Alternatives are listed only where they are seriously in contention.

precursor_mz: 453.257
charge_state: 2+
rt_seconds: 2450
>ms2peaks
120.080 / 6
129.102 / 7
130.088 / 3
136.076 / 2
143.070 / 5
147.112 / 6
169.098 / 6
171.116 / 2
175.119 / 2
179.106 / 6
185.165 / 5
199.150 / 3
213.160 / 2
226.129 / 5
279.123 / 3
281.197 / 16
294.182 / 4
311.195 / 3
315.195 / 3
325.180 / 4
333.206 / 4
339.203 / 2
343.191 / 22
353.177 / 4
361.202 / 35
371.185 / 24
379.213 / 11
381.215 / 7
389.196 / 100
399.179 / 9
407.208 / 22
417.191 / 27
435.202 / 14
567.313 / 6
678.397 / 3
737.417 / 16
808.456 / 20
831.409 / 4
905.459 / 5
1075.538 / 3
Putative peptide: PAGLSVSFK (prob. 99%)
Mods: none
Formula: C42H68N10O12
Calculated mass: 904.5018 Da
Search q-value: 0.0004
Cleavage: one end was not made by the enzyme
Order taken from the database: G3-L4, S5-V6
Peak identities: 147.112 = y1, 294.182 = y2, 381.215 = y3, 567.313 = y5, 737.417 = y7, 808.456 = y8, 169.098 = b2, 339.203 = b4, 129.102 = y1-H2O, 130.088 = y1-NH3, 120.080 = immonium F

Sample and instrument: The protein sample was treated with trypsin for digestion.